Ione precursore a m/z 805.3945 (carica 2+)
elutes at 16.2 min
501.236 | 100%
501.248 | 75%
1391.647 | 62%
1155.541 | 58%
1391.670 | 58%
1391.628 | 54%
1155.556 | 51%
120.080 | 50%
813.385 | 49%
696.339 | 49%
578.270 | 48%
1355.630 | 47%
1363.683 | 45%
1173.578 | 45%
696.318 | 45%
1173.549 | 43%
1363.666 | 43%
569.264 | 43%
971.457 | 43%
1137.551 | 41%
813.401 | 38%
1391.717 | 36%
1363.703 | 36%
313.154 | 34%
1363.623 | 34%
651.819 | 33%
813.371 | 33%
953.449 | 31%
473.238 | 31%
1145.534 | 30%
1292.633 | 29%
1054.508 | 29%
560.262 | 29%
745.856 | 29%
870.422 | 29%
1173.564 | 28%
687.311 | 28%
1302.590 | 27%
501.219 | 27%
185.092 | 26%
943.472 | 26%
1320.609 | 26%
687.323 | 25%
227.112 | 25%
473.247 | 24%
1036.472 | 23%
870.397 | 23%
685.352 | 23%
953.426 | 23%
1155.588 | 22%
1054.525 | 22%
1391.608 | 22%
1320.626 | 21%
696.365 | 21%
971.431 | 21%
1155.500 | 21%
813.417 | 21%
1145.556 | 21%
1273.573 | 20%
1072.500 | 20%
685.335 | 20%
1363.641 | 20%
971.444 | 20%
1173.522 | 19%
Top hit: SRQEPSQGTTTFAVT
Estimated probability: 0.99
Mods: none | Calculated mass: 1608.7744 Da | Precursor mass error: +0.1 ppm | Matched intensity: 40% | Bonds covered: 10 of 14 | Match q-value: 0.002 | Protein match: Immunoglobulin heavy constant alpha 1 (IGHA1, P01876) | Residues whose order the peaks leave open: S1-E4, P5-S6
Labelled peaks: 120.080 imm(F); 227.112 b2-NH3; 473.247 a4; 501.236 b4; 578.270 b11-H2O++; 651.819 b12-H2O++; 685.335 b6; 687.323 b13-H2O++; 696.339 b13++; 745.856 b14++; 813.385 b7; 870.397 b8; 953.449 b9-H2O; 971.457 b9; 1054.508 b10-H2O; 1072.500 b10; 1145.556 a11; 1155.541 b11-H2O; 1173.549 b11; 1302.590 b12-H2O; 1320.626 b12; 1363.666 a13; 1391.647 b13

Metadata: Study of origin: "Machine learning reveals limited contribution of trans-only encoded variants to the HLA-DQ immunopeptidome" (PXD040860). The sample originates from Homo sapiens. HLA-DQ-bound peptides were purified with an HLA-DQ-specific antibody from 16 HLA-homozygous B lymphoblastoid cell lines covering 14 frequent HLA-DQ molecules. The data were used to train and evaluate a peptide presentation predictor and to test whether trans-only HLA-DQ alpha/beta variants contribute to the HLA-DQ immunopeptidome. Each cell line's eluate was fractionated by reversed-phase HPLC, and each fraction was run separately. Sample details: run type: fraction series; strain: IHW09043; material: HLA-homozygous B lymphoblastoid cells; medium: RPMI with 15% fetal bovine serum and sodium pyruvate; extract: HLA-DQ-bound peptides (SPVL3 antibody affinity eluate); fraction: RP-HPLC fraction 18. Proteolytic digestion was not part of the sample preparation. Instrument used: TripleTOF 5600.